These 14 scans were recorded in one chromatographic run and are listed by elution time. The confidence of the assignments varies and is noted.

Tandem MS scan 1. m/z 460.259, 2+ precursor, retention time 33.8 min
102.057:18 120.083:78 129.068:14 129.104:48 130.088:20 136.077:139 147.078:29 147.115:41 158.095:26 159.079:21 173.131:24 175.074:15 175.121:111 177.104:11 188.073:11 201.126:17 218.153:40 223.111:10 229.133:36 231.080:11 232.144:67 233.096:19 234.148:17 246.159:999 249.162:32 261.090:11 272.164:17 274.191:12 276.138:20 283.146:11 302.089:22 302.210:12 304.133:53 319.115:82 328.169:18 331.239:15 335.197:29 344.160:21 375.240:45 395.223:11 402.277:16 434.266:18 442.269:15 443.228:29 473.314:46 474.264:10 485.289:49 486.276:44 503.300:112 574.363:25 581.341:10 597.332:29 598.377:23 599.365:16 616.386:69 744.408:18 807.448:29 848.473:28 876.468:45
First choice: AS[Dehydrated]YIQTVR
Confidence: 75%
Also possible: something unlisted - 25%
Assignments:
mz,ion
136.077,immonium Y
158.095,y1-NH3
175.121,y1
274.191,y2
276.138,a3
304.133,b3
375.240,y3
442.269,int IQTV
485.289,y4-H2O
486.276,y4-NH3
503.300,y4
598.377,y5-H2O
599.365,y5-NH3
616.386,y5
848.473,y7

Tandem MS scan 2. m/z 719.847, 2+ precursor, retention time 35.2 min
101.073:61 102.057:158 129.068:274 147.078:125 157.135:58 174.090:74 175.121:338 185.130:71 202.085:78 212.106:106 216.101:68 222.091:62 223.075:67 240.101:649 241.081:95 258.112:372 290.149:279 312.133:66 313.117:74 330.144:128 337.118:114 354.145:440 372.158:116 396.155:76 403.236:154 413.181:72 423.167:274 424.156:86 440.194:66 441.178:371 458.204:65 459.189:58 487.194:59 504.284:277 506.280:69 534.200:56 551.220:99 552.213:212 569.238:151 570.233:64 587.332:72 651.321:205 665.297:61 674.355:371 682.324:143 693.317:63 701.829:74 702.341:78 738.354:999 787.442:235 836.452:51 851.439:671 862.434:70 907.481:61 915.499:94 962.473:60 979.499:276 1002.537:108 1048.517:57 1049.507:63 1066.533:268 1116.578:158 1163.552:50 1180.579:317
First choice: EQNSQLSM[Oxidation]TLDR isolated at M+1
Confidence: 99%
Assignments:
mz,ion
101.073,immonium Q
102.057,a1
174.090,int NS-CO
175.121,y1
202.085,int NS
216.101,int SQ
240.101,b2-H2O
258.112,b2
290.149,y2
312.133,int QNS-H2O
330.144,int QNS
354.145,b3-H2O
372.158,b3
403.236,y3
441.178,b4-H2O
458.204,int QNSQ
459.189,b4
504.284,y4
569.238,b5-H2O
651.321,y5
674.355,y6-CH4SO
682.324,b6-H2O
738.354,y6
787.442,y7-CH4SO
851.439,y7
915.499,y8-CH4SO
962.473,y8-NH3
979.499,y8
1002.537,y9-CH4SO
1048.517,y9-H2O
1049.507,y9-NH3
1066.533,y9
1116.578,y10-CH4SO
1163.552,y10-NH3
1180.579,y10

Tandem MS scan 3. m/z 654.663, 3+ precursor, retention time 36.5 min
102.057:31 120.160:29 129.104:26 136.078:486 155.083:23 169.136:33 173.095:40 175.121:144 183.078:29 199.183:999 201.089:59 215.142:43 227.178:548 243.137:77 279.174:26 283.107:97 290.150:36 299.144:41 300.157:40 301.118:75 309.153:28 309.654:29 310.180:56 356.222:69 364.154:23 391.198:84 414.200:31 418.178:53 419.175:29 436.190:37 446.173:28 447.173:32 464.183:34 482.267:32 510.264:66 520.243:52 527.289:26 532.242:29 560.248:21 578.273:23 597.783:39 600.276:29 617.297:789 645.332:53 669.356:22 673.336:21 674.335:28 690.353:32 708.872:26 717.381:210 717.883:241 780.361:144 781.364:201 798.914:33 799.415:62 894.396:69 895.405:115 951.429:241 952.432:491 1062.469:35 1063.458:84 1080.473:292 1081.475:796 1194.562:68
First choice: EAYYPVNNDKNTQIYK isolated at M+2
Confidence: 55%
Also possible: something unlisted - 45%
Assignments:
mz,ion
102.057,a1
129.104,y1-H2O
136.078,immonium Y
173.095,a2
183.078,b2-H2O
201.089,b2
310.180,y2
364.154,b3
597.783,b10²⁺
708.872,y12-NH3²⁺
717.381,y12²⁺
717.883,y12²⁺ isotope
798.914,y13²⁺
799.415,y13²⁺ isotope
951.429,b8
952.432,b8 isotope
1194.562,b10

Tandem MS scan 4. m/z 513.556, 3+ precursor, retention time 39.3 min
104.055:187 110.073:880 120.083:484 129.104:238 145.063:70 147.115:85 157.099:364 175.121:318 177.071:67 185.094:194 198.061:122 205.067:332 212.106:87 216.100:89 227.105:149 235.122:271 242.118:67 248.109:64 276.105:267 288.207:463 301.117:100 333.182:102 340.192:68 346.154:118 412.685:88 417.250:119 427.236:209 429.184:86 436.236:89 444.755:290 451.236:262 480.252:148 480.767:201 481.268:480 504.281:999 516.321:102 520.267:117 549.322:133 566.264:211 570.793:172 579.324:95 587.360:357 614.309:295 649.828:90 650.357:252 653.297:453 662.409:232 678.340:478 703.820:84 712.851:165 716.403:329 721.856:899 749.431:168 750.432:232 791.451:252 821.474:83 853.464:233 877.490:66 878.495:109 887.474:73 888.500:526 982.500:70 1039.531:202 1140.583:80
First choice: MM[Oxidation]DKDTFSDFER isolated at M+1
Confidence: 30%
Also possible: M[Oxidation]MDKDTFSDFER isolated at M+1 - 20%; something unlisted - 50%
Same sequence; the site is what is uncertain.
Assignments, taking the likeliest candidate:
mz,ion
104.055,immonium M
120.083,immonium F
175.121,y1
451.236,y3
566.264,y4
653.297,y5

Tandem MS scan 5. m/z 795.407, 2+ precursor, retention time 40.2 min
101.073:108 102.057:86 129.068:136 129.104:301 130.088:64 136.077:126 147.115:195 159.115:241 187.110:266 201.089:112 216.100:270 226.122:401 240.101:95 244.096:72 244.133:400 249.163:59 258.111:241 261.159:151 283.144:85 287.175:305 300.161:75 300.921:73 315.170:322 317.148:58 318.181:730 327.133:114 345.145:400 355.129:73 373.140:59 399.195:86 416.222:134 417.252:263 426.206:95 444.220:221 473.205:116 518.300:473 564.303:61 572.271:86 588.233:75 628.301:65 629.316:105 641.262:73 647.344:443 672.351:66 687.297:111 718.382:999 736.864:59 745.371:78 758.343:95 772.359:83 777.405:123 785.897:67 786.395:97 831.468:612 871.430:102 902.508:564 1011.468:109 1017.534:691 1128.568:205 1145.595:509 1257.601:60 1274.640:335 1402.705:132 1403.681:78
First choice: VSGAEQDALAETVGNK isolated at M+1
Confidence: 99%
Assignments:
mz,ion
101.073,immonium Q
102.057,immonium E
129.068,int GA
129.104,y1-H2O
130.088,y1-NH3
147.115,y1
159.115,a2
187.110,b2
201.089,int AE
216.100,int SGA
226.122,b3-H2O
240.101,int EQ-H2O
244.096,int QD
244.133,b3
258.111,int EQ
261.159,y2
287.175,a4
300.161,int DAL
315.170,b4
318.181,y3
345.145,int SGAE
355.129,int EQD-H2O
373.140,int EQD
417.252,y4
426.206,b5-H2O
518.300,y5
572.271,b6
629.316,y12-NH3²⁺
647.344,y6
687.297,b7
718.382,y7
736.864,y15-NH3²⁺
745.371,y15²⁺
758.343,b8
785.897,parent-H2O²⁺
786.395,parent-NH3²⁺
831.468,y8
871.430,b9
902.508,y9
1017.534,y10
1128.568,y11-NH3
1145.595,y11
1257.601,y12-NH3
1274.640,y12
1402.705,y14

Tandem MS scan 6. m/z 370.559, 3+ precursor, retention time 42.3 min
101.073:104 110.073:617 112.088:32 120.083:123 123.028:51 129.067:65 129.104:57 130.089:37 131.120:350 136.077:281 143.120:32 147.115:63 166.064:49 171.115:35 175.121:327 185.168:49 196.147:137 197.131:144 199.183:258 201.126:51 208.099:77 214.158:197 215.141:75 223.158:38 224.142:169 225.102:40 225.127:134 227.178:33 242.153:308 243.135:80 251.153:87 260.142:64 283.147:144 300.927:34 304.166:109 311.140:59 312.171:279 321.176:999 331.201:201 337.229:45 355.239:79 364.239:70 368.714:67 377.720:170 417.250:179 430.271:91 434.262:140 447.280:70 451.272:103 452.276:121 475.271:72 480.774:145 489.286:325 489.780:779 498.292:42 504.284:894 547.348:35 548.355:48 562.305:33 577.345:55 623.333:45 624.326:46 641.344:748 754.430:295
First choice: LQLIHSLER isolated at M+1
Confidence: 99%
Assignments:
mz,ion
101.073,immonium Q
110.073,immonium H
112.088,immonium R-NH3
175.121,y1
199.183,int LI-CO
201.126,int SL
214.158,a2
215.141,int LE-CO
223.158,int IH-CO
224.142,b2-H2O
225.102,int HS
225.127,b2-NH3
227.178,int LI
242.153,b2
243.135,int LE
251.153,int IH
304.166,y2
312.171,y5-H2O²⁺
321.176,y5²⁺
337.229,b3-H2O
355.239,b3
364.239,int LIH
368.714,y6-H2O²⁺
377.720,y6²⁺
417.250,y3
434.262,y7²⁺
451.272,int LIHS
489.286,y8-H2O²⁺
489.780,y8-NH3²⁺
498.292,y8²⁺
504.284,y4
623.333,y5-H2O
641.344,y5
754.430,y6

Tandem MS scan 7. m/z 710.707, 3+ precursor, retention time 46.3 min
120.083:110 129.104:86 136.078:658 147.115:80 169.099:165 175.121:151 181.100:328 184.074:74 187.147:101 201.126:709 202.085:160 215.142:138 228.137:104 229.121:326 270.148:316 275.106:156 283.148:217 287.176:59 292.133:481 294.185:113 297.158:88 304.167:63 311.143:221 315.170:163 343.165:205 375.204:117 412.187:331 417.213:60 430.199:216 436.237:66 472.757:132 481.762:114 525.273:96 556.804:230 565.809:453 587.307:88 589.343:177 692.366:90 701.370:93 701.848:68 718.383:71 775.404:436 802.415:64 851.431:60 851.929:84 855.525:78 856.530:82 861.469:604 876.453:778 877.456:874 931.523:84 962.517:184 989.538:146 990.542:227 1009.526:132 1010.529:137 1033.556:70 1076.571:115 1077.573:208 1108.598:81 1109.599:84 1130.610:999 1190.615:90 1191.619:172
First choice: no peptide assigned

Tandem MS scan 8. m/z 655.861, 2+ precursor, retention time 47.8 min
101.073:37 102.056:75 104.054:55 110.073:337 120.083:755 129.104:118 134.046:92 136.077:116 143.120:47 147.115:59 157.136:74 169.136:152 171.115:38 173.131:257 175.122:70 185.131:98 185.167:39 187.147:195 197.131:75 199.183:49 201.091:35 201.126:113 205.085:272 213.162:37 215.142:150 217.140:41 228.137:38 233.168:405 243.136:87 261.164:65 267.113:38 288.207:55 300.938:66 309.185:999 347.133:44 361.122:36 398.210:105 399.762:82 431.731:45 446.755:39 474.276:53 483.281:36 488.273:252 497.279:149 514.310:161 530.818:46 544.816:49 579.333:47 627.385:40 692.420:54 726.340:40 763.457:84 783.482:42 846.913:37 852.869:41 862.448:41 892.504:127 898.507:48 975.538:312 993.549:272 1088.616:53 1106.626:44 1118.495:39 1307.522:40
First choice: LLNHTLAETLAD
Confidence: 99%
Assignments:
mz,ion
102.056,immonium E
110.073,immonium H
134.046,y1
199.183,a2
205.085,y2
446.755,b8²⁺
488.273,b9-H2O²⁺
497.279,b9²⁺
544.816,b10-H2O²⁺
579.333,b5
692.420,b6
763.457,b7
892.504,b8
975.538,b9-H2O
993.549,b9
1088.616,b10-H2O
1106.626,b10

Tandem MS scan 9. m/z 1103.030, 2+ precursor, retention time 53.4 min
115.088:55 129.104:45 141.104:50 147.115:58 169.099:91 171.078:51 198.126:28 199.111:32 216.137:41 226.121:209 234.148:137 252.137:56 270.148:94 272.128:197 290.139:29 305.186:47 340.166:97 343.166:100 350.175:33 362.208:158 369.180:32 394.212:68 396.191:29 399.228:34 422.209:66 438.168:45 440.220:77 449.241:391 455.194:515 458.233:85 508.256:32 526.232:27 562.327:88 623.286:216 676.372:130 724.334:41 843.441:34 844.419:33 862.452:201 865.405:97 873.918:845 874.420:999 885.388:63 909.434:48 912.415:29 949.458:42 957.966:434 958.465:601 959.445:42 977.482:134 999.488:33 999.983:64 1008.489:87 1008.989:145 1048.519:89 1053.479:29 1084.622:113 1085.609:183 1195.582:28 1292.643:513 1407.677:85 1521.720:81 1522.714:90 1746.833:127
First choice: STTPAPQNDPFADWNISGASK isolated at M+1
Confidence: 99%
Assignments:
mz,ion
129.104,y1-H2O
141.104,int PA-CO
147.115,y1
169.099,int PA
171.078,b2-H2O
198.126,int PQ-CO
199.111,int TP
216.137,y2-H2O
226.121,int PQ
234.148,y2
252.137,int TPA-H2O
270.148,int TPA
272.128,b3-H2O
290.139,b3
305.186,y3
340.166,int PQN
362.208,y4
369.180,b4-H2O
394.212,int PAPQ
440.220,b5-H2O
449.241,y5
455.194,int PQND
458.233,b5
508.256,int PAPQN
562.327,y6
623.286,int PAPQND
676.372,y7
862.452,y8
865.405,y16-NH3²⁺
873.918,y16²⁺
874.420,y16²⁺ isotope
909.434,y17²⁺
912.415,b9
949.458,y18-NH3²⁺
957.966,y18²⁺
958.465,y18²⁺ isotope
977.482,y9
999.488,y19-H2O²⁺
999.983,y19-NH3²⁺
1008.489,y19²⁺
1008.989,y19²⁺ isotope
1048.519,y10
1195.582,y11
1292.643,y12
1407.677,y13
1521.720,y14
1522.714,y14 isotope
1746.833,y16

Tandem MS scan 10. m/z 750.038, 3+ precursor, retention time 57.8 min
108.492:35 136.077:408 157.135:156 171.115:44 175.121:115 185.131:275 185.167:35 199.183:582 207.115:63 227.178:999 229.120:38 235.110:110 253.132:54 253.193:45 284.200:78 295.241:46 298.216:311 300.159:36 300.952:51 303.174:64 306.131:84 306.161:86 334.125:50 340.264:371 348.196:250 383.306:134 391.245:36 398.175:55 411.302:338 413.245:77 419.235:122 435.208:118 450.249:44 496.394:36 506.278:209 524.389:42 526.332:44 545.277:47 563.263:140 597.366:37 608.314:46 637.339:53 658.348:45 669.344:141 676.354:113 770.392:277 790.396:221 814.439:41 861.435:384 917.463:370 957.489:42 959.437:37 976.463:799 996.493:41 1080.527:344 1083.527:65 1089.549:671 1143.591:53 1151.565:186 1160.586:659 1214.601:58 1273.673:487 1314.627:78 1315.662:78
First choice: M[Oxidation]WGNAENLTADTLNHLAGFR isolated at M+1
Confidence: 15%
Also possible: MW[Oxidation]GNAENLTADTLNHLAGFR isolated at M+1 - 10%; something unlisted - 75%
Same sequence; the site is what is uncertain.
Assignments, taking the likeliest candidate:
mz,ion
175.121,y1
306.131,a2
334.125,b2
450.249,y4
506.278,y9-NH3²⁺
658.348,y12²⁺
814.439,y7
957.489,y18²⁺
1143.591,y10

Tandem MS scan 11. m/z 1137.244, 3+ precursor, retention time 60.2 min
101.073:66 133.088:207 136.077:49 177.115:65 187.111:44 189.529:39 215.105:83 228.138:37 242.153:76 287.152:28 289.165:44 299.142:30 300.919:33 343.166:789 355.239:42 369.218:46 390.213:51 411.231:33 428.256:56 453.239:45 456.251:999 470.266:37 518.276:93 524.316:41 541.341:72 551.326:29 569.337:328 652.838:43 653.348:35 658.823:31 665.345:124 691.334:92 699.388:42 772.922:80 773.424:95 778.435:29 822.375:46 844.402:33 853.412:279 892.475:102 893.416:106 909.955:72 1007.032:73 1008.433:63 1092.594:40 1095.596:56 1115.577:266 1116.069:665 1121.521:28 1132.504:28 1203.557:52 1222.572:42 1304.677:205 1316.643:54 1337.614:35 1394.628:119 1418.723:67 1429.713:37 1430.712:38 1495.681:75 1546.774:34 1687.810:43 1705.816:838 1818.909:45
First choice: AEKDETDTELALLYAQAQNPDSINIFGATGGR isolated at M+1
Confidence: 90%
Assignments:
mz,ion
101.073,immonium Q
136.077,immonium Y
289.165,y3
390.213,y4
518.276,y6
652.838,y13²⁺
658.823,b12²⁺
665.345,y7
778.435,y8
892.475,y9
1092.594,y11
1132.504,b10
1203.557,b11
1304.677,y13
1316.643,b12
1418.723,y14
1429.713,b13
1430.712,b13 isotope
1546.774,y15

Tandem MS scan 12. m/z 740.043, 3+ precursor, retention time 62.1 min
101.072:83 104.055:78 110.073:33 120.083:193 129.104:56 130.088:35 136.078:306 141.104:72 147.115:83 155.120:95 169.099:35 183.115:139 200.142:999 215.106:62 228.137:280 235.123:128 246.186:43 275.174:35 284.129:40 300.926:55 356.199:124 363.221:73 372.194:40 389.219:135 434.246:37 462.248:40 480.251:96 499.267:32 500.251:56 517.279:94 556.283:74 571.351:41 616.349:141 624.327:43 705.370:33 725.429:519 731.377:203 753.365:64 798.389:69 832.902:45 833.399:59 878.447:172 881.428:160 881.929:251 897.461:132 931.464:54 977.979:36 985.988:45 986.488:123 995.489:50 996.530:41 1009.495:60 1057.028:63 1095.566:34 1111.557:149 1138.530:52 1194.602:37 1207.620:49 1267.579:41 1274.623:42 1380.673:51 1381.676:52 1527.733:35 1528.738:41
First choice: NIQVPHFLEEMFDVQNQK isolated at M+2
Confidence: 99%
Assignments:
mz,ion
101.072,immonium Q
104.055,immonium M
110.073,immonium H
120.083,immonium F
129.104,y1-H2O
130.088,y1-NH3
147.115,y1
200.142,a2
215.106,int DV
228.137,b2
235.123,int PH
275.174,y2
356.199,b3
372.194,y3-NH3
389.219,y3
499.267,y4-H2O
500.251,y4-NH3
517.279,y4
616.349,y5
624.327,int PHFLE
731.377,y6
753.365,int PHFLEE
832.902,y13²⁺
833.399,y13²⁺ isotope
878.447,y7
881.428,y14²⁺
881.929,y14²⁺ isotope
985.988,y16-H2O²⁺
986.488,y16-NH3²⁺
1009.495,y8
1138.530,y9
1207.620,b10
1267.579,y10
1380.673,y11
1381.676,y11 isotope
1527.733,y12
1528.738,y12 isotope

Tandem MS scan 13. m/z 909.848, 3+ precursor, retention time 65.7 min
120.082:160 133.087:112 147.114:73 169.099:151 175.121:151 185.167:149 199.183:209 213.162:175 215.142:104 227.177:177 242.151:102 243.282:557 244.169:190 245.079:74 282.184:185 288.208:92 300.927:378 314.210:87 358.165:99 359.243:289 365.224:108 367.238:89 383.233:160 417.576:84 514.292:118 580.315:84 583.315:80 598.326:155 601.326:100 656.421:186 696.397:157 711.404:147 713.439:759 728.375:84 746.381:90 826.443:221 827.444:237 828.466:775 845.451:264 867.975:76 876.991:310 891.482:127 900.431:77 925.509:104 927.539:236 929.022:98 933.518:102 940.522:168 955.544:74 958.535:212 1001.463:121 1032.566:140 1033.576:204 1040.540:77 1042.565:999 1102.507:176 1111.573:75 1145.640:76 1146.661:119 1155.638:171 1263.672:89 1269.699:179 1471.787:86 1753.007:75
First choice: VLTAESIMIP[Oxidation]ALTTNIDVDGPTVALR isolated at M+1
Confidence: 75%
Also possible: VLTAESIM[Oxidation]IPALTTNIDVDGPTVALR isolated at M+1 - 15%
Same sequence; the site is what is uncertain.
Assignments, taking the likeliest candidate:
mz,ion
175.121,y1
185.167,a2
213.162,b2
215.142,int LT
288.208,y2
314.210,b3
359.243,y3
367.238,b4-H2O
514.292,b5
583.315,b6-H2O
601.326,b6
656.421,y6
696.397,b7-H2O
713.439,y7
827.444,b8-H2O
828.466,y8
845.451,b8
927.539,y9
940.522,b9-H2O
958.535,b9
1042.565,y10
1155.638,y11
1269.699,y12
1471.787,y14

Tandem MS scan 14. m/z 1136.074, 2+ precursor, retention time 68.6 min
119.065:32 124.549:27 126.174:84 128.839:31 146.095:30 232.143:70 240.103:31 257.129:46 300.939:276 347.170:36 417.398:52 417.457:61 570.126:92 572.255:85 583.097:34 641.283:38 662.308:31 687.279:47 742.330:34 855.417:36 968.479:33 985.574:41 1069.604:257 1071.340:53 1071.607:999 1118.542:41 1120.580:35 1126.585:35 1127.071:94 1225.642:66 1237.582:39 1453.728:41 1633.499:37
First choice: QQFNADLDISGILLTMYDGR isolated at M+1
Confidence: 90%
Assignments:
mz,ion
232.143,y2
240.103,b2-NH3
257.129,b2
347.170,y3
572.255,b5-NH3
641.283,y5
687.279,b6-NH3
742.330,y6
855.417,y7
968.479,y8
1120.580,y10-H2O
1126.585,parent-H2O²⁺
1127.071,parent-NH3²⁺
1225.642,y11
1453.728,y13

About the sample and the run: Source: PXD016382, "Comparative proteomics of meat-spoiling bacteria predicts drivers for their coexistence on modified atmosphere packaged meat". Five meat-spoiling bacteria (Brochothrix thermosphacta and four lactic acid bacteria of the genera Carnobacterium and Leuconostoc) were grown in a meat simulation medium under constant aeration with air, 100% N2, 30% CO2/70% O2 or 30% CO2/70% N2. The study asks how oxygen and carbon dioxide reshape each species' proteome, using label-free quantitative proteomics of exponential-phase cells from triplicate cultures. Sample conditions: material: bacterial cells; medium: meat simulation medium; time: exponential growth phase. Peptides were generated by digestion with trypsin. Mass spectrometer Q Exactive HF-X, fragmentation HCD.